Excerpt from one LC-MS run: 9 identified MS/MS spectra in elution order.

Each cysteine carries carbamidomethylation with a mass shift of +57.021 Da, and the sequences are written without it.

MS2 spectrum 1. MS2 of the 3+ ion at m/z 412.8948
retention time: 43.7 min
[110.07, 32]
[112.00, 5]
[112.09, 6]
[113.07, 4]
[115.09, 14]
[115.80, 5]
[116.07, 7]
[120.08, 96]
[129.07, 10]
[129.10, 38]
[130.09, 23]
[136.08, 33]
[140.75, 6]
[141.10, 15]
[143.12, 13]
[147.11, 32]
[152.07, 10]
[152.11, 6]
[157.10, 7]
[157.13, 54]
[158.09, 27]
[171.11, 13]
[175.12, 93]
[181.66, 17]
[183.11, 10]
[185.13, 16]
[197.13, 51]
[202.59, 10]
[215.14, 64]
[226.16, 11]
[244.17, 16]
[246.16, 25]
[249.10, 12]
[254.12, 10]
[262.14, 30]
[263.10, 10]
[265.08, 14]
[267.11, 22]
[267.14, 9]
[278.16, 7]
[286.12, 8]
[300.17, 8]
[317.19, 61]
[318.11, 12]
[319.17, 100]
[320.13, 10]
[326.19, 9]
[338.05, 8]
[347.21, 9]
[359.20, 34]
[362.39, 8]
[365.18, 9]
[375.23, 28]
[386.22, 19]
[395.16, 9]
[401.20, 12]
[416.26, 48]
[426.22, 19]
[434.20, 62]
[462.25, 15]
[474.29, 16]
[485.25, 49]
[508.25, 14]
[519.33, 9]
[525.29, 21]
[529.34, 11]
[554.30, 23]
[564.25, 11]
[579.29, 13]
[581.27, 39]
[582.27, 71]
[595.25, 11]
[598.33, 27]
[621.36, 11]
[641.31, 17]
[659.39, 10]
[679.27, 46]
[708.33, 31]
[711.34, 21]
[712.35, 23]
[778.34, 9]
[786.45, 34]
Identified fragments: 175.12 (y1), 317.19 (y3), 157.13 (a2), 416.26 (y4), 786.45 (y8), 110.07 (imm. H), 708.33 (b7), 158.09 (y1-NH3), 246.16 (y2), 185.13 (b2), 462.25 (y9²⁺), 508.25 (b5), 579.29 (b6), 529.34 (y5), 395.16 (int(AEHG)), 300.17 (y3-NH3), 112.09 (imm. R-NH3)
ID: LAEHGAELVAAR
Reliability: 99%
Likely also present: NRVDLIVGHGR (3+), giving 426.22 (y4), 485.25 (b4), 525.29 (y5), 598.33 (b5)

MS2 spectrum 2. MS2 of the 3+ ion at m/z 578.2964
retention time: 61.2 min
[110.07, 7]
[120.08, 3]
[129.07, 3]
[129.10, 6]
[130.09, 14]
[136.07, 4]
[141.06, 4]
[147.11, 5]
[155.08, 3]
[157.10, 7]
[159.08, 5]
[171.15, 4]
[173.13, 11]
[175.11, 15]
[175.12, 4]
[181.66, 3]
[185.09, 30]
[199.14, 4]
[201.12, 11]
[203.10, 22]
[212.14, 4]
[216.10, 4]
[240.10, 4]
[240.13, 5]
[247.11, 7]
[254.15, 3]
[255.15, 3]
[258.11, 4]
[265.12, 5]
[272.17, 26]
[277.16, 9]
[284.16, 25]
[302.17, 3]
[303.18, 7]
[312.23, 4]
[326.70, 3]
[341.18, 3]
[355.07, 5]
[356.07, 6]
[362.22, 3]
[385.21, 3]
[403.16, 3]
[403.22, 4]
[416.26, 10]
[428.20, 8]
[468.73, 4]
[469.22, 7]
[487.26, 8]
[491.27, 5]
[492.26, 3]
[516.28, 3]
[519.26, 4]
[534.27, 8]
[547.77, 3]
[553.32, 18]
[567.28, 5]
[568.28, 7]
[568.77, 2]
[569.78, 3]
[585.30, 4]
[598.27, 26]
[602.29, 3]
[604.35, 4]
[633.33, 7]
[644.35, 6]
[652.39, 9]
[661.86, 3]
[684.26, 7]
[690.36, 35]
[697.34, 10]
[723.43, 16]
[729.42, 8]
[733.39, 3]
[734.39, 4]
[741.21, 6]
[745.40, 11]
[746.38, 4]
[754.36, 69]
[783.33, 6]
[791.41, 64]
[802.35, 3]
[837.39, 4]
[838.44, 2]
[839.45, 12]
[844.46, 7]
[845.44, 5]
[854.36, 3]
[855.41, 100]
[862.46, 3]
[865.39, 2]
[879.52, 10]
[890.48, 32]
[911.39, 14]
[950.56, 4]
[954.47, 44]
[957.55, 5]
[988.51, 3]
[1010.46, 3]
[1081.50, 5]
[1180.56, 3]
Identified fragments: 553.32 (y5), 723.43 (y7), 911.39 (b10), 416.26 (y4), 879.52 (y9), 277.16 (y5²⁺), 652.39 (y6), 487.26 (y15³⁺), 110.07 (imm. H), 684.26 (b7), 303.18 (y3), 783.33 (b8), 1081.50 (b12), 159.08 (a2), 175.12 (y1), 950.56 (y10), 1010.46 (b11), 854.36 (b9), 362.22 (y7²⁺), 326.70 (y6²⁺), 1180.56 (b13), 661.86 (y14²⁺)
ID: DASHGTDVAGVAVHIGAR
Reliability: 99%
Likely also present: VVIVTGAGGGIGR (2+), giving 199.14 (b2), 312.23 (b3), 644.35 (y8), 745.40 (y9), 844.46 (y10), 957.55 (y11)

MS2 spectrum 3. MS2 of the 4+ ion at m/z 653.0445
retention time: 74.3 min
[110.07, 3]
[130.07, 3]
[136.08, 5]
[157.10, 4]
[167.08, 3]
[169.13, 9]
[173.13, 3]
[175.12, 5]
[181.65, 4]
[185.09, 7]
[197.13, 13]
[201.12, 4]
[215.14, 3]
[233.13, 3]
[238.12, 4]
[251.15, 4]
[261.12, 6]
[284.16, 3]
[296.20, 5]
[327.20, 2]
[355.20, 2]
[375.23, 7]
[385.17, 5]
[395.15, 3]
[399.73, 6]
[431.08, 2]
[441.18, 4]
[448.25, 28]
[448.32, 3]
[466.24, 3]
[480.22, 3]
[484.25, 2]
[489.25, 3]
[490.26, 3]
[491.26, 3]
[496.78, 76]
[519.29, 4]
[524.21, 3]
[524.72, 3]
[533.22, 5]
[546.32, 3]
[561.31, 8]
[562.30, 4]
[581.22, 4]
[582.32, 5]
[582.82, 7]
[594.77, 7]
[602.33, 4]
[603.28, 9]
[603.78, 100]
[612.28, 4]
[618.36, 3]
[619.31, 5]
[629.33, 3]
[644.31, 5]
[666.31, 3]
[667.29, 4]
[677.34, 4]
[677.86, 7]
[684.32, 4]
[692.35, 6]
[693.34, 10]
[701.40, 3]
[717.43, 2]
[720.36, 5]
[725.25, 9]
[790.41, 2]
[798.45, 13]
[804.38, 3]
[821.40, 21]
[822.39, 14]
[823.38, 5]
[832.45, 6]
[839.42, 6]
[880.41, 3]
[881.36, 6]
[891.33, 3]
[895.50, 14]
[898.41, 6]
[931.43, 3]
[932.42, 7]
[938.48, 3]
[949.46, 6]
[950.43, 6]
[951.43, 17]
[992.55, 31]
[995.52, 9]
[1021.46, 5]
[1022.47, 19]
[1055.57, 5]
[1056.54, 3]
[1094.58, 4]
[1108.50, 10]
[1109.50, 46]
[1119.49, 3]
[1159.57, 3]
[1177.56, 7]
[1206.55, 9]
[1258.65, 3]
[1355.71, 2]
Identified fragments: 995.52 (y8), 725.25 (b7), 677.86 (y11²⁺), 832.45 (y7), 175.12 (y1), 136.08 (imm. Y), 1094.58 (y9), 519.29 (y4), 489.25 (y8-H2O²⁺), 629.33 (y10²⁺), 110.07 (imm. H), 891.33 (b9-H2O), 618.36 (y5), 717.43 (y6)
ID: GHNEGDDPSMTNPYVYDVVDTKR
Reliability: 90%
Likely also present: VPSAEEMADSLR (2+), giving 197.13 (b2), 284.16 (b3), 355.20 (b4), 375.23 (y3), 490.26 (y4), 950.43 (y8), 1021.46 (y9), 1108.50 (y10)

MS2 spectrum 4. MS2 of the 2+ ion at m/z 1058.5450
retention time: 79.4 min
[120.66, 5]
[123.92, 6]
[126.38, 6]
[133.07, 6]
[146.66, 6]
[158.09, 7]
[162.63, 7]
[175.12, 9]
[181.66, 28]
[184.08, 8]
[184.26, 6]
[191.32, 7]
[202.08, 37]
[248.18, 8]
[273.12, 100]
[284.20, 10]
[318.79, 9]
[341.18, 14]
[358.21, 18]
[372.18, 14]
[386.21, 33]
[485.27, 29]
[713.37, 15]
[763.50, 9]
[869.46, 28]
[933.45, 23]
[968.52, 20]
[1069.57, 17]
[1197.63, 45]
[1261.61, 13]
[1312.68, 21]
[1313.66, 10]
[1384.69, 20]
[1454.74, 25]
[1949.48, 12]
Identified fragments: 273.12 (b3), 1197.63 (y13-CH4SO), 202.08 (b2), 386.21 (b4), 485.27 (b5), 869.46 (y9-CH4SO), 1454.74 (y16-CH4SO), 933.45 (y9), 968.52 (y10-CH4SO), 358.21 (a4), 1069.57 (y11-CH4SO), 713.37 (y7-CH4SO), 1261.61 (y13), 284.20 (int(AIV)), 175.12 (y1), 158.09 (y1-NH3)
ID: SNAIVIAADGATVGVGM[Oxidation]GQVNR
Reliability: 90%

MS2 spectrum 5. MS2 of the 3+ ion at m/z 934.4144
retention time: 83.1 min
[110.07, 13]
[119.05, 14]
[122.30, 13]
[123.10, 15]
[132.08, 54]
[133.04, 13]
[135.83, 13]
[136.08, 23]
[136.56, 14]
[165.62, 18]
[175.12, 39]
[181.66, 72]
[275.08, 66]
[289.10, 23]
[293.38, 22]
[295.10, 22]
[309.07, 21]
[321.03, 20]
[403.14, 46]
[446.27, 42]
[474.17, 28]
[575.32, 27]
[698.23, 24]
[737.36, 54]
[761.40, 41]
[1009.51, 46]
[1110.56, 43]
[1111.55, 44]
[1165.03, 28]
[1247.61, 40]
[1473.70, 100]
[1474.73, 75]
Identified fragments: 1473.70 (y12), 275.08 (b2), 737.36 (y12²⁺), 1009.51 (y8), 403.14 (b3), 1110.56 (y9), 446.27 (y4), 761.40 (y6), 1247.61 (y10), 175.12 (y1), 474.17 (b4), 575.32 (y5), 289.10 (int(CQ)), 136.08 (imm. Y), 133.04 (imm. C(cam)), 110.07 (imm. H)
ID: NCQASGTSTNSGYPEHTFTWETGLR
Reliability: 90%

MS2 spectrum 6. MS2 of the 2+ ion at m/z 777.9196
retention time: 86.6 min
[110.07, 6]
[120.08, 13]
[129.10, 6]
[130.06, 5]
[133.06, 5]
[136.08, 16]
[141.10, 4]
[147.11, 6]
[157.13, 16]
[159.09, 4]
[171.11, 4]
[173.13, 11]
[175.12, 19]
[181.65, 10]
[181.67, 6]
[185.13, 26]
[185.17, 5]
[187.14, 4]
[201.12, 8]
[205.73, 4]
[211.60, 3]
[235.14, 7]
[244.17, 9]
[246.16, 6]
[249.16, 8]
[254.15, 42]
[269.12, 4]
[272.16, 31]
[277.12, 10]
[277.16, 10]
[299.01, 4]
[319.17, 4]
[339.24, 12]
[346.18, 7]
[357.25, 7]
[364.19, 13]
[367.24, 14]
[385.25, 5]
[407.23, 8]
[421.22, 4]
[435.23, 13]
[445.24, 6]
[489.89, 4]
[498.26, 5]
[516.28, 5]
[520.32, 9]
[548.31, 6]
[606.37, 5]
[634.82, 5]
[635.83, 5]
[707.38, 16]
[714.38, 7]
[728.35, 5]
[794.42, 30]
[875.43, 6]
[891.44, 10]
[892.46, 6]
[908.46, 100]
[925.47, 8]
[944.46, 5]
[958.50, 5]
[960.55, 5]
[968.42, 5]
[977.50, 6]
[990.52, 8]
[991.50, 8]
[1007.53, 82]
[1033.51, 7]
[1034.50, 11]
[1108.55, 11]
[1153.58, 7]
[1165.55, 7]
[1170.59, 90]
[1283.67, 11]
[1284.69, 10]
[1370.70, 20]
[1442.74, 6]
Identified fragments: 908.46 (y8), 1170.59 (y10), 1007.53 (y9), 254.15 (b3-H2O), 272.16 (b3), 794.42 (y7), 185.13 (b2), 1370.70 (y12), 175.12 (y1), 136.08 (imm. Y), 157.13 (a2), 707.38 (y6), 367.24 (b4-H2O), 120.08 (imm. F), 364.19 (int(SLY)), 173.13 (int(SL-CO)), 1283.67 (y11), 277.16 (int(LY)), 891.44 (y8-NH3), 244.17 (a3), 201.12 (int(SL)), 249.16 (int(LY-CO)), 346.18 (int(SLY-H2O)), 357.25 (a4), 246.16 (y2), 548.31 (b5), 385.25 (b4), 171.11 (int(VA))
ID: IASLYVNSFNTVAR
Reliability: 99%

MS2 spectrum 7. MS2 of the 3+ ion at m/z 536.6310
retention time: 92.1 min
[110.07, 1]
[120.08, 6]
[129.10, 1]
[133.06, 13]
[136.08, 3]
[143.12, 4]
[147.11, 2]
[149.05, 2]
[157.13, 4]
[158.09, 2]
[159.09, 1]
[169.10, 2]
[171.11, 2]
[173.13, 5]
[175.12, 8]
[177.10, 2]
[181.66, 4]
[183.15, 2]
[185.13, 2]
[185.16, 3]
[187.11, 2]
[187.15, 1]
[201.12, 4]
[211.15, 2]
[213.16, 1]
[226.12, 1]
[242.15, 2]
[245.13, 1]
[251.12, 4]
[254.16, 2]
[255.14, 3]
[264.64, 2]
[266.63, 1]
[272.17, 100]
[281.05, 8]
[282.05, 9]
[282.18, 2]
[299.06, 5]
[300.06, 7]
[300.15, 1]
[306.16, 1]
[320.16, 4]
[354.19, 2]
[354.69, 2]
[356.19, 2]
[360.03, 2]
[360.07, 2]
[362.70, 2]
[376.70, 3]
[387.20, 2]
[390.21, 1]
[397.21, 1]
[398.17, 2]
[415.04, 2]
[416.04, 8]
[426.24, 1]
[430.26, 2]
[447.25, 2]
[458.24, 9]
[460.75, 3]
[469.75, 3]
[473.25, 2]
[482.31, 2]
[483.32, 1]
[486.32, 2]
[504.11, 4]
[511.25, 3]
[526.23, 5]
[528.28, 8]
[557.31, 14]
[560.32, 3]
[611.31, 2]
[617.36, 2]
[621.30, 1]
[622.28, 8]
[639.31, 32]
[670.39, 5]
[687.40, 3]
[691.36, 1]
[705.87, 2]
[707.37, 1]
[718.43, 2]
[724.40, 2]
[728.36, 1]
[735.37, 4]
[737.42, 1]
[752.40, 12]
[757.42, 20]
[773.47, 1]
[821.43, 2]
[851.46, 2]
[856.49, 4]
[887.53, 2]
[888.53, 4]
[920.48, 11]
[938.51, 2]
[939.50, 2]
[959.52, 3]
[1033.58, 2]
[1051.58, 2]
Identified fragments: 272.17 (y2), 639.31 (b6), 757.42 (y7), 557.31 (y5), 752.40 (b7), 920.48 (b9-H2O), 458.24 (y4), 622.28 (b6-NH3), 175.12 (y1), 173.13 (int(SL-CO)), 526.23 (int(PADNQ)), 670.39 (y6), 735.37 (b7-NH3), 856.49 (y8), 201.12 (int(SL)), 143.12 (int(VA-CO)), 511.25 (b5), 255.14 (y2-NH3), 185.16 (int(IV-CO)), 724.40 (a7), 1051.58 (b10), 387.20 (y3), 187.11 (int(VS)), 282.18 (b3), 851.46 (b8), 171.11 (int(VA)), 242.15 (int(QI)), 169.10 (int(PA)), 183.15 (a2), 398.17 (int(PADN)), 254.16 (y2-H2O), 356.19 (int(NQI)), 158.09 (y1-NH3), 1033.58 (b10-H2O), 211.15 (b2), 621.30 (b6-H2O), 213.16 (int(IV)), 397.21 (b4)
ID: LPADNQIVSLVADPR
Reliability: 98%

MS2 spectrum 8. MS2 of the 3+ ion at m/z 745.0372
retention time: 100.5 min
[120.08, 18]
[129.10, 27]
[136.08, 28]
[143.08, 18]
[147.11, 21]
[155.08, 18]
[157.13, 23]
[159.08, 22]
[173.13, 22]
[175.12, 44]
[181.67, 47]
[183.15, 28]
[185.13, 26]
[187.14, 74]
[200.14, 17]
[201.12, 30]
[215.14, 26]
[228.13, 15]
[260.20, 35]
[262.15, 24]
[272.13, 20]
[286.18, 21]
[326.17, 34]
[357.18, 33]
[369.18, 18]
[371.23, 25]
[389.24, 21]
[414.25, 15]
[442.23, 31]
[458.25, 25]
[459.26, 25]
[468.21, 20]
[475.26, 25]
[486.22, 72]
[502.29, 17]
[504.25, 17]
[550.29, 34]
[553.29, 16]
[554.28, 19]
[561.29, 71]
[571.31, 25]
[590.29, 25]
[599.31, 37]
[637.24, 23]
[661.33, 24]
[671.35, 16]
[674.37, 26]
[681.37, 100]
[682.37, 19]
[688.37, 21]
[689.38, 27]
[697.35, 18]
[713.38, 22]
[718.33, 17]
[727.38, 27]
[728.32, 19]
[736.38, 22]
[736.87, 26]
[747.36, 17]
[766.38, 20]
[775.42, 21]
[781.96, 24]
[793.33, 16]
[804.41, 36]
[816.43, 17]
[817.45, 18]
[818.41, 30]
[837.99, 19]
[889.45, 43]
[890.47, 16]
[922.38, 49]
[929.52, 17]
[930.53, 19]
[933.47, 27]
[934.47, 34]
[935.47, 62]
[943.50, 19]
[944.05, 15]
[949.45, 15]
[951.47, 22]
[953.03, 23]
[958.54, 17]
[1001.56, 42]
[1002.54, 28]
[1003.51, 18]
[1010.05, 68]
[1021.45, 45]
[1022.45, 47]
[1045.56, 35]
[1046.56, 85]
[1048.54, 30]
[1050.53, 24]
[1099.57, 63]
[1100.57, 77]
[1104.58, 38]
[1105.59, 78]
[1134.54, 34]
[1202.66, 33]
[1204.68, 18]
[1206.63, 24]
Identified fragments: 1100.57 (y10 iso1), 1099.57 (y10), 922.38 (b8), 1022.45 (b9 iso1), 1021.45 (b9), 175.12 (y1), 889.45 (y8), 550.29 (y10²⁺), 1134.54 (b10), 475.26 (y4), 590.29 (y5), 661.33 (y6), 637.24 (b5), 793.33 (b7)
ID: [Gln->pyro-Glu]-QEHCVGVEVLPLDLADTQAR
Reliability: 90%

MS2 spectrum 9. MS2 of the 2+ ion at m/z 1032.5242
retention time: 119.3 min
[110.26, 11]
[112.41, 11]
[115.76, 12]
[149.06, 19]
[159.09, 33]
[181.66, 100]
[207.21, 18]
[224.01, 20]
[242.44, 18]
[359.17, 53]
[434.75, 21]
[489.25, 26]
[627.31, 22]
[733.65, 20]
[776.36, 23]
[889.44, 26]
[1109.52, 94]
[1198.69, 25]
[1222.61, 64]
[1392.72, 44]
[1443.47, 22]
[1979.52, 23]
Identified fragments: 1109.52 (y10), 1222.61 (y11), 359.17 (b3), 1392.72 (y13), 159.09 (imm. W), 889.44 (y8), 489.25 (y4), 776.36 (y7)
ID: TAWIAEGLLGYLSAEAQDR
Reliability: 90%

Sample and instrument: The sample was sourced from Mycobacterium tuberculosis H37Rv. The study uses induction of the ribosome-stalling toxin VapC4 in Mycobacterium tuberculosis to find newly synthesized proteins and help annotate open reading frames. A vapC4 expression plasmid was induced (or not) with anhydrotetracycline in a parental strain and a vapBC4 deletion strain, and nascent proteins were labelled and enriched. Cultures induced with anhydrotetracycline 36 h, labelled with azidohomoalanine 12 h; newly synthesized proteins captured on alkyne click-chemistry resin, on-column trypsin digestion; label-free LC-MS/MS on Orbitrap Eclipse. The proteins had been digested by trypsin. Mass spectrometer: Orbitrap Eclipse.